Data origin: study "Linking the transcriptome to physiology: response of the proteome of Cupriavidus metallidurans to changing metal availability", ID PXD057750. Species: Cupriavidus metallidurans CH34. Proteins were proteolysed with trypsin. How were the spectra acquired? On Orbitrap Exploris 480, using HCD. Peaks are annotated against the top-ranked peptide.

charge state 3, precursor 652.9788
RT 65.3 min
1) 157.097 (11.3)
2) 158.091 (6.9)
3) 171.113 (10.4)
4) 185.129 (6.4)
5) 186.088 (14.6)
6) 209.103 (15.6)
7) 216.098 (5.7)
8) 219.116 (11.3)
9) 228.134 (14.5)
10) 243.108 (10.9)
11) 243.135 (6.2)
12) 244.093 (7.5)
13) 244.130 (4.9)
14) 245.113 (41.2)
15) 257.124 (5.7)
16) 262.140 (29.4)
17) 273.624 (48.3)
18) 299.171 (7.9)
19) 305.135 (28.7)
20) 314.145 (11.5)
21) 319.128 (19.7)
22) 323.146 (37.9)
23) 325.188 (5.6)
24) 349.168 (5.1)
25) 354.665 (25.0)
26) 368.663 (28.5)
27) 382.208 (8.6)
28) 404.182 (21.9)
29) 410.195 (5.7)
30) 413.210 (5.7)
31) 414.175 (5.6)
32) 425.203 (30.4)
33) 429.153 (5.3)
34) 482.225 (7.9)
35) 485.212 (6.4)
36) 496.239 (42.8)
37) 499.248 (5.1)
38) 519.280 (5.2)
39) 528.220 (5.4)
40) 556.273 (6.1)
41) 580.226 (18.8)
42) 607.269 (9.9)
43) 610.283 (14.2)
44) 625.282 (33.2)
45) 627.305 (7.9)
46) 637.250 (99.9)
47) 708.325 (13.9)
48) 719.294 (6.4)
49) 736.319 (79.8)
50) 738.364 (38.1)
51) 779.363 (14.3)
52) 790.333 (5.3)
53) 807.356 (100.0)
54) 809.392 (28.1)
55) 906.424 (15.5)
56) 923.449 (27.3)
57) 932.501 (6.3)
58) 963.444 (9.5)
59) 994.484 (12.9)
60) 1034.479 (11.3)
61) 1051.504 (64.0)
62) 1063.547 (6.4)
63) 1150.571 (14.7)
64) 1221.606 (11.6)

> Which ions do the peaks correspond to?
mz,ion
262.140,y2+ +DK
425.203,y3+ +Y
496.239,y4+ +A
625.282,y5+ +E
738.364,y6+ +L
923.449,y8+ +NA
994.484,y9+ +A
1051.504,y10+ +G
1150.571,y11+ +V
1221.606,y12+ +A
209.103,b2+ +HA
323.146,b3+ +N
580.226,b5+ +PC[+57.0215]
637.250,b6+ +G
319.128,b6++
736.319,b7+ +V
368.663,b7++
807.356,b8+ +A
404.182,b8++
906.424,b9+ +V
963.444,b10+ +G
482.225,b10++
1034.479,b11+ +A
610.283,b13++ +NA
244.130,y2-H2O+
245.113,y2-NH3+
607.269,y5-H2O+
305.135,b3-H2O+
719.294,b7-NH3+
790.333,b8-NH3+
708.325,a7+
779.363,a8+
157.097,int GV
158.091,int AN-CO
171.113,int VA
185.129,int AL
186.088,int AN
228.134,int GVA
243.108,int GAN
243.135,int LE
257.124,int ANA
299.171,int NAL
314.145,int GANA
429.153,int NPC[+57.0215]G

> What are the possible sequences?
HANPC[+57.0215]GVAVGANALEAYDK [near certain]

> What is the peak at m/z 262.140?
m/z 262.140 corresponds to y2+, i.e. the last 2 residues (DK), charge 1+.

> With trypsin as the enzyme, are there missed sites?
It has none.